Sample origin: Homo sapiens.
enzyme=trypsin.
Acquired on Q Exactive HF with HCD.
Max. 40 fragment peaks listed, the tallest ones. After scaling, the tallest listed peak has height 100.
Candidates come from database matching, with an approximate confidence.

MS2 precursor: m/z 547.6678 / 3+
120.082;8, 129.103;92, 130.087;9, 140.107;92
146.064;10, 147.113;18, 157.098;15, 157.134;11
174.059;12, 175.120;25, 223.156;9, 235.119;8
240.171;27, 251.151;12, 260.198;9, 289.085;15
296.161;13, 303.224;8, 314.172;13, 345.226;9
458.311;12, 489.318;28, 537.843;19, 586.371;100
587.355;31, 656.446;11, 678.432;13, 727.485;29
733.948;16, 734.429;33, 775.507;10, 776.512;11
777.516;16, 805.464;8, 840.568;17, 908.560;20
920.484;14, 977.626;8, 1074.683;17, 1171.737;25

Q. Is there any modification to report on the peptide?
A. Yes, it has propionylation on K4.

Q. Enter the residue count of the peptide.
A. 15 residues in total.

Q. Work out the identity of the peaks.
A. y1 +R (175.120), y6 (656.446), y7 +A (727.485), y8 +L (840.568), y9 +H (977.626), y9²⁺ (489.318), y10 +P (1074.683), y10²⁺ (537.843), y11 +P (1171.737), y11²⁺ (586.371), y12²⁺ +K[Propionyl] (678.432), b2 +GV (157.098), b14²⁺ (733.948), a2 (129.103), internal HL-CO (223.156), internal PH (235.119), internal HL (251.151), internal EK[Propionyl]-H2O (296.161), internal EK[Propionyl] (314.172)

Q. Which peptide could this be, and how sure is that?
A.
- GVEK[Propionyl]PPHLAALILAR: 0.90

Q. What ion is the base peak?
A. m/z 586.371 is labelled y11²⁺, which refers to the last 11 residues (PPHLAALILAR), charge 2+.